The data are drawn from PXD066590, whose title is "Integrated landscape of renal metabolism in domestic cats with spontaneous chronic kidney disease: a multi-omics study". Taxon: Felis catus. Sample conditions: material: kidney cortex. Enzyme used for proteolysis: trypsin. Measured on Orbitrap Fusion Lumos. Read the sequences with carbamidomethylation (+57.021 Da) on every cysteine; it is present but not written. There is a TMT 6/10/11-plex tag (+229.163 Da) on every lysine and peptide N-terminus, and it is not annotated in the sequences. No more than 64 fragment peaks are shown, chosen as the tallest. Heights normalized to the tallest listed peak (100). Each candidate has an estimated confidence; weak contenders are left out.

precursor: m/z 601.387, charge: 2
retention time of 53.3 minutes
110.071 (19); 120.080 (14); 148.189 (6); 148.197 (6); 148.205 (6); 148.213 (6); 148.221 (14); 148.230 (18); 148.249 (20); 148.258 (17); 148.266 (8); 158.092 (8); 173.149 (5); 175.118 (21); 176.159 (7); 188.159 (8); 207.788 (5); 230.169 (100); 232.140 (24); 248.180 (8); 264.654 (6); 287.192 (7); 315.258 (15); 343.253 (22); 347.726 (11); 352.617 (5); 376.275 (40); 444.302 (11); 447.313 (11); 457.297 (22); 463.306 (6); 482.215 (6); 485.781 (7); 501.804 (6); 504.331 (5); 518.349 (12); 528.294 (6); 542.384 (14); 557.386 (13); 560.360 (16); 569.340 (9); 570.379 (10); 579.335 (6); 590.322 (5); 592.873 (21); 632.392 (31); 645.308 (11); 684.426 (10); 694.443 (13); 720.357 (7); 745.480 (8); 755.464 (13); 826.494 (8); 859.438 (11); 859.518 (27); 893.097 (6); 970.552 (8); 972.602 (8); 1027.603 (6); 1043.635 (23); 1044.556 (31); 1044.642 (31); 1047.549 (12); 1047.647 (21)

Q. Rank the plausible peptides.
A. LNINAAK 0.99

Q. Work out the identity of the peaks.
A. 230.17 intact tag, 315.26 a1, 343.25 b1, 376.28 y1, 447.31 y2, 457.30 b2, 518.35 y3, 542.38 a3, 570.38 b3, 592.87 prec-17(2+), 632.39 y4, 684.43 b4, 745.48 y5, 755.46 b5, 826.49 b6, 859.52 y6

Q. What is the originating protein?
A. Adenosine deaminase (ADA, A0ABI7YI20), residues 325 to 331.

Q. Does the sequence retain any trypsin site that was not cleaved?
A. Zero.

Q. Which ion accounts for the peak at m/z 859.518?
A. Assignment for m/z 859.518: y6, i.e. the last 6 residues (NINAAK), charge 1+.

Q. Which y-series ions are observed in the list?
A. y1, y2, y3, y4, y5 and y6.